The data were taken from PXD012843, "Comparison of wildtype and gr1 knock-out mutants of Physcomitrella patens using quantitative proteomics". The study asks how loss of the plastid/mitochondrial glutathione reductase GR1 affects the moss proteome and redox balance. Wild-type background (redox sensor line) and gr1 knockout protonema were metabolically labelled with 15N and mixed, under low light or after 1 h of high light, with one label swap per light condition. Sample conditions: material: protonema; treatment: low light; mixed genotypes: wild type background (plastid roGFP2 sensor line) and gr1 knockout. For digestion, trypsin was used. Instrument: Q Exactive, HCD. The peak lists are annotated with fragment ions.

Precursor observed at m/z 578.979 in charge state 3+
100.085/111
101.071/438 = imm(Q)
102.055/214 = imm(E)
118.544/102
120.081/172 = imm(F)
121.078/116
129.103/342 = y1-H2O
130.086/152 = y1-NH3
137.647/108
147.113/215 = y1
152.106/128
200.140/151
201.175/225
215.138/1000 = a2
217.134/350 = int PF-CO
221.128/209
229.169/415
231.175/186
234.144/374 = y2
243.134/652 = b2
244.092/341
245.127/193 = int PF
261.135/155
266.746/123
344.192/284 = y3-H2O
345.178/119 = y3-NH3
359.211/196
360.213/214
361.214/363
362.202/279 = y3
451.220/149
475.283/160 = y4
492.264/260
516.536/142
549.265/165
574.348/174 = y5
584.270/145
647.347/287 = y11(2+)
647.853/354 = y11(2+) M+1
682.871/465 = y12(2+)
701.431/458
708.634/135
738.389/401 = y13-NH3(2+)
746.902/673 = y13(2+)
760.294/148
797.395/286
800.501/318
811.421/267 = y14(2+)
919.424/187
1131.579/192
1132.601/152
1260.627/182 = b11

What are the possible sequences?
LEQAFRPFGDVIQSK [confident, 99%]

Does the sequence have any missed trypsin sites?
None present.

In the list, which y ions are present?
y1, y2, y3, y4, y5, y11, y12, y13 and y14.